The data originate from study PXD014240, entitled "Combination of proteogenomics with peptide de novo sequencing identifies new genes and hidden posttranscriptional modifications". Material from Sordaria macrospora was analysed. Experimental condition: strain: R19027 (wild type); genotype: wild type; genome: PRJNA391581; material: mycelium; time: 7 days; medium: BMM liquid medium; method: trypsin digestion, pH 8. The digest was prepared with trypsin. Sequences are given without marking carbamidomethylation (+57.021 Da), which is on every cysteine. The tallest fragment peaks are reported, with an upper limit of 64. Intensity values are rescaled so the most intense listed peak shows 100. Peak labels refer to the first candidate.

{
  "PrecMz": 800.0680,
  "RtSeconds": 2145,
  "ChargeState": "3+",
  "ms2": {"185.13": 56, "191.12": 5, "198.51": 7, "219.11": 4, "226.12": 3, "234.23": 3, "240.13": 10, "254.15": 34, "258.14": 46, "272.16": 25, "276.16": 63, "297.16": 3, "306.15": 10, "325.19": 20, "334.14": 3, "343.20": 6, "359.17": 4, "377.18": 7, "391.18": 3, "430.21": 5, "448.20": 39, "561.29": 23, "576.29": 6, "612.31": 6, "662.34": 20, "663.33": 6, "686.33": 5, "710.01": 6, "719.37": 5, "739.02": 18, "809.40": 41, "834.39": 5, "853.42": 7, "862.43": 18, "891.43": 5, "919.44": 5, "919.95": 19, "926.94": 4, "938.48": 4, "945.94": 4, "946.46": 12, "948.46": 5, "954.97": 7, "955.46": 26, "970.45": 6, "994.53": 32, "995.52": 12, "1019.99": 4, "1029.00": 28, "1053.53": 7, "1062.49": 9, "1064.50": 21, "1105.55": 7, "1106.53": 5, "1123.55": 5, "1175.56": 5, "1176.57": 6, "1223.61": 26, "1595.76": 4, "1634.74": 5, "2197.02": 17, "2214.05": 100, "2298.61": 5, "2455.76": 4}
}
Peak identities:
276.16 y2 +EK
391.18 y3 +D
448.20 y4 +G
561.29 y5 +I
662.34 y6 +T
809.40 y7 +F
994.53 y9 +GK
1223.61 y11 +TQ
612.31 y11(2+)
954.97 y17(2+)
2214.05 y20 +SAF
185.13 b2 +AL
272.16 b3 +S
343.20 b4 +A
1175.56 b11
919.44 b17(2+)
258.14 y2-18
1105.55 y10-17
853.42 y15-17(2+)
946.46 y17-17(2+)
1019.99 y18-17(2+)
2197.02 y20-17
254.15 b3-18
325.19 b4-18
995.52 b19-18(2+)
1053.53 b20-17(2+)
191.12 int. AF-28
219.11 int. AF
306.15 int. SAF
334.14 int. FAD
377.18 int. SAFA
Candidates, best first: {"ALSAFADKNQETQGKFTIGDEK": "near certain"}
Modified residues: none; Elemental formula: C104H164N28O37; Explained intensity: 71%; Cleavages seen: 12 of 21; Species: Sordaria macrospora